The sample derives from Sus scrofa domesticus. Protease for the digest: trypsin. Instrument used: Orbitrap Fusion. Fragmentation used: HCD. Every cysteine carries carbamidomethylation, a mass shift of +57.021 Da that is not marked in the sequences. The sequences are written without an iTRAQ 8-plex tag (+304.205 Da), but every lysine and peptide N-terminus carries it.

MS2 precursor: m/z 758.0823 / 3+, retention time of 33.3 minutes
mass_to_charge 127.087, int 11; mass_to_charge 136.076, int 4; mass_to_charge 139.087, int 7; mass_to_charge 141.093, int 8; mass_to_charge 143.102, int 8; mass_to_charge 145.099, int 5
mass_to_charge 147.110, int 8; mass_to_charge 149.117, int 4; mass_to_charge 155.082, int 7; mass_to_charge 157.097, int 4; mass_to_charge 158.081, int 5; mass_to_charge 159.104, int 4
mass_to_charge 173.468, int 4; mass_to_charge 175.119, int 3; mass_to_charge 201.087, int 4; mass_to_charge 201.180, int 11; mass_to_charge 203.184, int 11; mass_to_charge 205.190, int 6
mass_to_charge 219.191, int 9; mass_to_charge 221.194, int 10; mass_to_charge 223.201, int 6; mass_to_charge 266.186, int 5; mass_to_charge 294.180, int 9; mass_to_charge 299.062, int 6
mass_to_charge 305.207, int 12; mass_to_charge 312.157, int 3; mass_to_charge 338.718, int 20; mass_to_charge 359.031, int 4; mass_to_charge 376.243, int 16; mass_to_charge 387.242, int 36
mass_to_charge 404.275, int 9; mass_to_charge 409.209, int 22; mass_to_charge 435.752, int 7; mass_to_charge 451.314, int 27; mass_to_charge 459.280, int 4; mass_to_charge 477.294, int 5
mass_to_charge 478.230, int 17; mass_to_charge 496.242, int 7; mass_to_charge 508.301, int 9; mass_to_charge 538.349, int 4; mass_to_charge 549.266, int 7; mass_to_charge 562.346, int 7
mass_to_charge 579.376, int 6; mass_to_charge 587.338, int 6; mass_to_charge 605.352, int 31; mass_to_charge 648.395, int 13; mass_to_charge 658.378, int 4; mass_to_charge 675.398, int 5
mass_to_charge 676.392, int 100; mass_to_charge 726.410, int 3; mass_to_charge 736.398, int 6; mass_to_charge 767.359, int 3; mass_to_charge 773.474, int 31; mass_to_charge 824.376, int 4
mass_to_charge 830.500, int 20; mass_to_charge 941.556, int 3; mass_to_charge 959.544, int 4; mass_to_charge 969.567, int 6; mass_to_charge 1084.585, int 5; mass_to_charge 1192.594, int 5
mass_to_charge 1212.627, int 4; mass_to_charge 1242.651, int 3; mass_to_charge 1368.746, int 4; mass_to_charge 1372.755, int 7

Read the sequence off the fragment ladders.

The precursor has m/z 758.0823 and charge 3+, which gives a neutral mass of 2271.225 Da.

y series from the C-terminal end, starting value H2O + H+ (19.018):
y1 451.314: +432.296 = K(+304.21)
y2 579.376: +128.062 = Q
y4 773.474: +194.098 = a gap that could be G + H, or P + P
y5 830.500: +57.026 = G
y6 959.544: +129.044 = E
From the final y ion to the whole peptide (MH+): 1312.69 = an unresolved gap

b ladder, read from the N-terminal end, beginning with a proton (1.007):
b1 376.243: +375.236 = A with the terminal +304.21
b2 477.294: +101.051 = T
b3 605.352: +128.058 = Q
b4 676.392: +71.040 = A
b? 969.567: +293.175 = a gap that could be H + R
b? 1084.585: +115.018 = D
b? 1242.651: +158.066 = a gap that could be A + S, or G + T

Given the precursor mass, the b ion at 1242.651 and the y ion at 959.544 break bonds that are 71.04 apart: A

Combined: ATQA{293.175}D{158.066}AEG{194.098}QK. These steps give only the mass of each gap.

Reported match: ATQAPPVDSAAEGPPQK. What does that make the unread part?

PPV accounts for the 293.175 gap (calc. 293.174).
SA accounts for the 158.066 gap (calc. 158.069).
PP accounts for the 194.098 gap (calc. 194.106).
The peptide's calculated mass is 2271.232 Da.

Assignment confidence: 99%
Fragment annotation:
ion	m/z
internal-GP-CO	127.087
internal-GP	155.082
internal-AE	201.087
internal-PPV	294.180
y3++	338.718
b1	376.243
y4++	387.242
internal-PPVD	409.209
y1	451.314
b2-H2O	459.280
b2	477.294
y2-NH3	562.346
y2	579.376
b3-H2O	587.338
b3	605.352
a4	648.395
b4-H2O	658.378
b4	676.392
y4	773.474
y5	830.500
y6	959.544
b7	969.567
b8	1084.585
b10	1242.651